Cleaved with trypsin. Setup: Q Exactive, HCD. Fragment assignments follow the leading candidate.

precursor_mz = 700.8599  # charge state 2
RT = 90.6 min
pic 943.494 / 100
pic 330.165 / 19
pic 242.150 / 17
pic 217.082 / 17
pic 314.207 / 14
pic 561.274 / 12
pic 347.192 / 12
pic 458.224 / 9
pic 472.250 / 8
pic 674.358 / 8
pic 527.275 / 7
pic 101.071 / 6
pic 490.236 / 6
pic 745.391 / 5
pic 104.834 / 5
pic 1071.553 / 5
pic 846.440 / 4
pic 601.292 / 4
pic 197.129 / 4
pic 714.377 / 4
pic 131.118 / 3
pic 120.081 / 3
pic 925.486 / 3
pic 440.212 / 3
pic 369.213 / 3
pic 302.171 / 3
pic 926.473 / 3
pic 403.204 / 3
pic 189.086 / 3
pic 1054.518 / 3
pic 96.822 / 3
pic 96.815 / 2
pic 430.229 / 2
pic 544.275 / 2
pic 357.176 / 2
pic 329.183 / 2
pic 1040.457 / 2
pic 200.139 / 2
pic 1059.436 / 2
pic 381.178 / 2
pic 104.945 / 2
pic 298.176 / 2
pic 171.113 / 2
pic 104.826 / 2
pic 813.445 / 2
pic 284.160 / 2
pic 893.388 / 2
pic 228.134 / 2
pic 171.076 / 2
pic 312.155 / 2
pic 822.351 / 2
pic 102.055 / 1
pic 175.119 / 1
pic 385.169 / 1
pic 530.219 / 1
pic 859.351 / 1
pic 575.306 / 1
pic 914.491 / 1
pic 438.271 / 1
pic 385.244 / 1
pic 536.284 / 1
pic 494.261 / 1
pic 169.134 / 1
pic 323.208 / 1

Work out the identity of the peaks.
175.119 = y1, 403.204 = y4, 490.236 = y5, 561.274 = y6, 674.358 = y7, 745.391 = y8, 846.440 = y9, 943.494 = y10, 472.250 = y10++, 1071.553 = y11, 536.284 = y11++, 217.082 = b2, 330.165 = b3, 458.224 = b4, 925.486 = y10-H2O, 926.473 = y10-NH3, 1054.518 = y11-NH3, 527.275 = y11-H2O++, 312.155 = b3-H2O, 440.212 = b4-H2O, 189.086 = a2, 302.171 = a3, 430.229 = a4, 242.150 = internal LQ, 329.183 = internal IASG, 357.176 = internal DLQ, 101.071 = immonium Q

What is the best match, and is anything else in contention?
1. TDLQPTAIASGGNR: 99%

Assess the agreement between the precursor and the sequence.
Theoretical m/z 700.8601; mass error -0.2 ppm.

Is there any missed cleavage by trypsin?
No.